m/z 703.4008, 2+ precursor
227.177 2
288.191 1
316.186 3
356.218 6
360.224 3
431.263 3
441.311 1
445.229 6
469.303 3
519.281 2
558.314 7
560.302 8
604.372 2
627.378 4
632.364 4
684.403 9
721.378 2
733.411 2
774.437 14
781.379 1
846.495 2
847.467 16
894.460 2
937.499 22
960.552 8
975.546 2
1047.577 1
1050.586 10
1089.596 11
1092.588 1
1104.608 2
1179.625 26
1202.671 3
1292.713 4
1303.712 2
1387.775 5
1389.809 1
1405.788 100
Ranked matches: {"LIELYK[hydroxyisobutyryl]EAGVGK": 0.90}
Elemental formula: C65H108N14O20
Theoretical neutral mass: 1404.7864 Da
Explained intensity: 72%
Protein: Transaldolase (Taldo1, Q93092)
Protein positions: 125-136
Protein's organism: Mus musculus
Fragment assignments: 360.224 = y4; 431.263 = y5; 560.302 = y6; 774.437 = y7; 937.499 = y8; 1050.586 = y9; 1179.625 = y10; 1292.713 = y11; 227.177 = b2; 356.218 = b3; 469.303 = b4; 632.364 = b5; 846.495 = b6; 975.546 = b7; 1202.671 = b10; 441.311 = a4; 604.372 = a5; 1405.788 = precursor; 519.281 = int. IELY

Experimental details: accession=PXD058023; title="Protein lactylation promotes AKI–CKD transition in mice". Taxonomy: Mus musculus. The sample: material: kidney. The digest was prepared with trypsin. Instrument for these spectra: timsTOF Pro. These are deconvoluted peaks, so an ion of higher charge, the precursor included, can appear at its 1+ m/z.